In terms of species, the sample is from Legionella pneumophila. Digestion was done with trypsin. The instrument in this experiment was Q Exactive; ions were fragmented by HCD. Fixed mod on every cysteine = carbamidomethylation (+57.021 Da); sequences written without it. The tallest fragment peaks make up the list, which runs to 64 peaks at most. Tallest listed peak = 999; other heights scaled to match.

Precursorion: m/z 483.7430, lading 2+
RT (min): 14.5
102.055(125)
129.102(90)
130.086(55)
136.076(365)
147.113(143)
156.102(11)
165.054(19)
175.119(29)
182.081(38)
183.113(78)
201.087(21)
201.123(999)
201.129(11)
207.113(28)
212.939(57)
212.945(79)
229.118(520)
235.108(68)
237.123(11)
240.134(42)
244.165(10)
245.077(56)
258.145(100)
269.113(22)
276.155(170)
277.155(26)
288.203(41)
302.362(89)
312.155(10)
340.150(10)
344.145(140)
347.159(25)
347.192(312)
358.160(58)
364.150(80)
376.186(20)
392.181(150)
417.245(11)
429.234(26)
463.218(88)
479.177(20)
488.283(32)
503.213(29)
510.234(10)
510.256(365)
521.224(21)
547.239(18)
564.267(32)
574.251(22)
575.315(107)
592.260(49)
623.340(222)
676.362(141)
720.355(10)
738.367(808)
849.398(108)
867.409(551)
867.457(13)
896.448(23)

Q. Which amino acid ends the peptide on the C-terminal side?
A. Lysine (K)

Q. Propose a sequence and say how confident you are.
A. VEDIYAEK
Estimated confidence: confident, 99%

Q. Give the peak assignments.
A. {"102.055": "immonium E", "129.102": "y_1-H2O", "130.086": "y_1-NH3", "136.076": "immonium Y", "147.113": "y_1", "201.087": "int AE", "201.123": "a_2", "207.113": "int YA-CO", "229.118": "b_2", "235.108": "int YA", "245.077": "int ED", "258.145": "y_2-H2O", "276.155": "y_2", "277.155": "int IY", "340.150": "int EDI-H2O", "344.145": "b_3", "347.192": "y_3", "358.160": "int EDI", "364.150": "int YAE", "392.181": "int DIY", "463.218": "int DIYA", "510.256": "y_4", "521.224": "int EDIY", "623.340": "y_5", "720.355": "y_6-H2O", "738.367": "y_6", "849.398": "y_7-H2O", "867.409": "y_7"}
Likely interfering peptide: AGYTSAELR [z=2] - y_1 175.119, y_2 288.203, y_3 417.245, y_4 488.283, y_5 575.315, y_6 676.362, y_8 896.448